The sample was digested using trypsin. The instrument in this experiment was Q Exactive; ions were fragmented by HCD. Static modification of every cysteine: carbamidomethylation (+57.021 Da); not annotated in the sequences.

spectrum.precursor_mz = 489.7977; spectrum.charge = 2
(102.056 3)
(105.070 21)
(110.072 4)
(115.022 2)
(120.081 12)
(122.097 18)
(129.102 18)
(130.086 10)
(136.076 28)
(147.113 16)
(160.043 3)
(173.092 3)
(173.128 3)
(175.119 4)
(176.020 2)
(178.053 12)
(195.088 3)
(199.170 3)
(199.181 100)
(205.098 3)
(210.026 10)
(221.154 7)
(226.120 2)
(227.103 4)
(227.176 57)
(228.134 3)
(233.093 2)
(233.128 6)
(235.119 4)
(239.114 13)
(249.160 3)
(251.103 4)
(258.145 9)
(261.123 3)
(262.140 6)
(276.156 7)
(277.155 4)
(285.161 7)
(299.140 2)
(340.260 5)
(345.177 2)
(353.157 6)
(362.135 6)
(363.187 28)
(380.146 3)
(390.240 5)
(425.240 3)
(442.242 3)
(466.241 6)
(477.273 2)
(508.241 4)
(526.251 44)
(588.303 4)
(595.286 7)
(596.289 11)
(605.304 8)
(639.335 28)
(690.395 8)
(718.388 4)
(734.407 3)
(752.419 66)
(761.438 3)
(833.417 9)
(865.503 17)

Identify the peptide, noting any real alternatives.
LLLIYSEK
How sure: 99%
Alternatives: none in contention

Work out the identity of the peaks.
147.113 -> y1, 276.156 -> y2, 363.187 -> y3, 526.251 -> y4, 639.335 -> y5, 752.419 -> y6, 865.503 -> y7, 227.176 -> b2, 340.260 -> b3, 129.102 -> y1-H2O, 130.086 -> y1-NH3, 258.145 -> y2-H2O, 345.177 -> y3-H2O, 508.241 -> y4-H2O, 734.407 -> y6-H2O, 199.181 -> a2, 233.093 -> int YS-H2O, 249.160 -> int IY-CO, 251.103 -> int YS, 277.155 -> int IY, 362.135 -> int YSE-H2O, 380.146 -> int YSE, 390.240 -> int LIY, 477.273 -> int LIYS, 102.056 -> immonium E, 136.076 -> immonium Y